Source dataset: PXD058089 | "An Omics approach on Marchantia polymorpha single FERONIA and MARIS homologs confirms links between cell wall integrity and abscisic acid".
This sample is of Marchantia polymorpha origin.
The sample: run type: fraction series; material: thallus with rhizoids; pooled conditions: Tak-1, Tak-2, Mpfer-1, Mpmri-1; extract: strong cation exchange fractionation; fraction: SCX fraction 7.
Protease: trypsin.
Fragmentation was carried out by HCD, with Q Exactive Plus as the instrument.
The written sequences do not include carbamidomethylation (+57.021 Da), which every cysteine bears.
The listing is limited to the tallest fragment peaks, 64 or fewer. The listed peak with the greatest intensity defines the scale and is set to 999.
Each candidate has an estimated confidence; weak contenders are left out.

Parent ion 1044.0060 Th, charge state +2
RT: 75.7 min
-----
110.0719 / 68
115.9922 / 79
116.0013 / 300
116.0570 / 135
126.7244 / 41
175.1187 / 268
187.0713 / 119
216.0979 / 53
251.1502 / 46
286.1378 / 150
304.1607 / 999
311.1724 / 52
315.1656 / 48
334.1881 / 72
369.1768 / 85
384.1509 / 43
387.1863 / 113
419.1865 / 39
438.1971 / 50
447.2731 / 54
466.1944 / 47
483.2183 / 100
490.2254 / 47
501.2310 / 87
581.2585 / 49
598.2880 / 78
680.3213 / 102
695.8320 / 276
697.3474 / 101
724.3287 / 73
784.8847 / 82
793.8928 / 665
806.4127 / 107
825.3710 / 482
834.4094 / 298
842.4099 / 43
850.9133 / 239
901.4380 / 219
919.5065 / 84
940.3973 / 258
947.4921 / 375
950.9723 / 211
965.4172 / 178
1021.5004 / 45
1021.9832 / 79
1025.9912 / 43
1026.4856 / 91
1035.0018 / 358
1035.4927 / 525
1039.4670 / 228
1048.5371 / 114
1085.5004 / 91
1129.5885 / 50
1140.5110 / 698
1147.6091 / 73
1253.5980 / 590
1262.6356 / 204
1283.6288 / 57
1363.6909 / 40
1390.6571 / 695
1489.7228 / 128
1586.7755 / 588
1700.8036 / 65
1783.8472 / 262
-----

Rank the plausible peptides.
GEVTNPVHLTVDTSFADER
Certainty: secure

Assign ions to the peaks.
{"y1": 175.1187, "y2": 304.1607, "y3": 419.1865, "y4": 490.2254, "y6": 724.3287, "y7": 825.3710, "y8": 940.3973, "y9": 1039.4670, "y10": 1140.5110, "y11": 1253.5980, "y12": 1390.6571, "y12^2": 695.8320, "y13": 1489.7228, "y14": 1586.7755, "y14^2": 793.8928, "y15^2": 850.9133, "y16^2": 901.4380, "y17^2": 950.9723, "b2": 187.0713, "b3": 286.1378, "b4": 387.1863, "b5": 501.2310, "b6": 598.2880, "b7": 697.3474, "b8": 834.4094, "b9": 947.4921, "b10": 1048.5371, "b11": 1147.6091, "b12": 1262.6356, "b13": 1363.6909, "b17": 1783.8472, "y14-H2O^2": 784.8847, "b4-H2O": 369.1768, "b5-H2O": 483.2183, "b6-NH3": 581.2585, "b7-NH3": 680.3213, "b11-H2O": 1129.5885, "a8": 806.4127, "prec-H2O^2": 1035.0018, "prec-NH3^2": 1035.4927, "internal TN": 216.0979, "internal HL": 251.1502, "internal NPV": 311.1724, "internal VTN": 315.1656, "internal PVH": 334.1881, "internal PVHL": 447.2731, "immonium H": 110.0719}

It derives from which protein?
Eukaryotic translation initiation factor 3 subunit F (AXG93_3719s1290, A0A176VM70), residues 121 to 139.

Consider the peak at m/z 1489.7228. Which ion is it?
m/z 1489.7228 = y13; the last 13 residues (VHLTVDTSFADER), charge 1+.

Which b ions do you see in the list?
b2, b3, b4, b5, b6, b7, b8, b9, b10, b11, b12, b13 and b17.